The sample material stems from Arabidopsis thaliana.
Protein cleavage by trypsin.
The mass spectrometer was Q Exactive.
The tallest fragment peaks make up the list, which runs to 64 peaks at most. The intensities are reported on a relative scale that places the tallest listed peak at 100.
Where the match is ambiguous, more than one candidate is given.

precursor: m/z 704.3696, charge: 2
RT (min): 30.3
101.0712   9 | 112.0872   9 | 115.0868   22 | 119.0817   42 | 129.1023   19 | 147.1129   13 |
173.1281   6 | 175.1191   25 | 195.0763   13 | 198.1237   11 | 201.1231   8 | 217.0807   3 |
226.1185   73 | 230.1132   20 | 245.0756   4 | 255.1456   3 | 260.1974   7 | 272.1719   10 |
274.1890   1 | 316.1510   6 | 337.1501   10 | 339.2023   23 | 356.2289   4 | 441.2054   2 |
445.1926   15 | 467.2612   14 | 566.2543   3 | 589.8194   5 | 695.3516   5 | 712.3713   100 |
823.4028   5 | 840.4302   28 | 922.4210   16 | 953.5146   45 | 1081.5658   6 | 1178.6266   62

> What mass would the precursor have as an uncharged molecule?
The value is 1406.725 Da, the product of (m/z − 1.00728) and 2.

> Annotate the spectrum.
y(1)+ +R 175.12
y(2)+ +P 272.17
y(6)+ 712.37
y(7)+ +Q 840.43
y(8)+ +L 953.51
y(9)+ +Q 1081.57
y(10)+ +P 1178.63
y(10)++ 589.82
b(2)+ +TQ 230.11
y(2)-NH3+ 255.15
y(7)-NH3+ 823.40
internal QP-CO 198.12
internal QP 226.12
internal PQL 339.20
internal QPQS 441.21
internal QPQL 467.26
imm Q 101.07
imm R-NH3 112.09

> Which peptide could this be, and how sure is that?
TQPQLQPQSQPR (secure)

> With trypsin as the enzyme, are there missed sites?
The peptide contains none.

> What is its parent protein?
Uncharacterized protein At1g08160 (At1g08160, Q8VZ13), residues 14 to 25.

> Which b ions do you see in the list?
b2.